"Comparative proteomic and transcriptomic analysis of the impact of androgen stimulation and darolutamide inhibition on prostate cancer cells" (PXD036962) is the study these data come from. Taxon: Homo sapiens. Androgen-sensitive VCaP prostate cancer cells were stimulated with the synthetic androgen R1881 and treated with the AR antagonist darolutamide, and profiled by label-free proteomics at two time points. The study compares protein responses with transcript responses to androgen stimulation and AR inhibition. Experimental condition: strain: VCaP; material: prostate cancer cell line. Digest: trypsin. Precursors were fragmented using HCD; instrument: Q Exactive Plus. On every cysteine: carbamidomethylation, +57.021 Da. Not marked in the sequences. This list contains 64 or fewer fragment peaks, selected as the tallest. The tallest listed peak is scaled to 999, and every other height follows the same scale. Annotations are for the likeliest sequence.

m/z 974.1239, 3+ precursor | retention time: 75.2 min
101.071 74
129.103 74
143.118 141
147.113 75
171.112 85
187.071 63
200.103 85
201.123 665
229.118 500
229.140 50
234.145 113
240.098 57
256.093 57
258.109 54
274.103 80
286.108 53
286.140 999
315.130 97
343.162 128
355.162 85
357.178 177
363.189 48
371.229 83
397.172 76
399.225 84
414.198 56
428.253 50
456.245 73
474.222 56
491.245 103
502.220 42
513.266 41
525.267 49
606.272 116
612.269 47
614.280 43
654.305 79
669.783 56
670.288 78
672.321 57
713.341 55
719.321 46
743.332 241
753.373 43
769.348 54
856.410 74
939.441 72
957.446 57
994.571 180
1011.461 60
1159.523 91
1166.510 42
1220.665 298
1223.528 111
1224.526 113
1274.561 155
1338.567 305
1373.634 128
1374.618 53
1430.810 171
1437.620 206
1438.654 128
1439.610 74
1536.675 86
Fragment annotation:
101.07 → imm Q
129.10 → y1-H2O
143.12 → internal-LG-CO
147.11 → y1
171.11 → internal-LG
187.07 → internal-EG
200.10 → internal-AQ
201.12 → a2
229.12 → b2
234.15 → y2
240.10 → internal-QE-H2O
256.09 → internal-GDT-H2O
258.11 → internal-QE
274.10 → internal-GDT
286.14 → b3
315.13 → internal-DAQ
343.16 → internal-GLGD
357.18 → internal-GLDA
363.19 → y3
371.23 → a4
399.23 → b4
414.20 → internal-DAQV
428.25 → a5
456.25 → b5
474.22 → y4-NH3
491.25 → y4
502.22 → y8^2
606.27 → y5
612.27 → y10^2
654.31 → b7-H2O
669.78 → y11^2
670.29 → y11^2 isotope
672.32 → b7
719.32 → y12^2
743.33 → y6
753.37 → b8-H2O
856.41 → y7
939.44 → b10-H2O
957.45 → b10
1166.51 → y9
1223.53 → y10
1224.53 → y22-NH3^2
1274.56 → y11-CH4SO
1338.57 → y11
1373.63 → y12-CH4SO
1437.62 → y12
1536.68 → y13
Candidate: DLGLGDTVEGLDAQVVN[Deamidated]GYM[Oxidation]IHDQESK [high]
Error: +1.9 ppm | Intensity explained: 80% | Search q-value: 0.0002 | Source protein: Squalene monooxygenase (SQLE, Q14534) | Residues: 177-203 | Species: Homo sapiens | Observed mass: 2919.350 Da | Order taken from the database: D1-L2, D6-T7, V8-G10, L11-Q14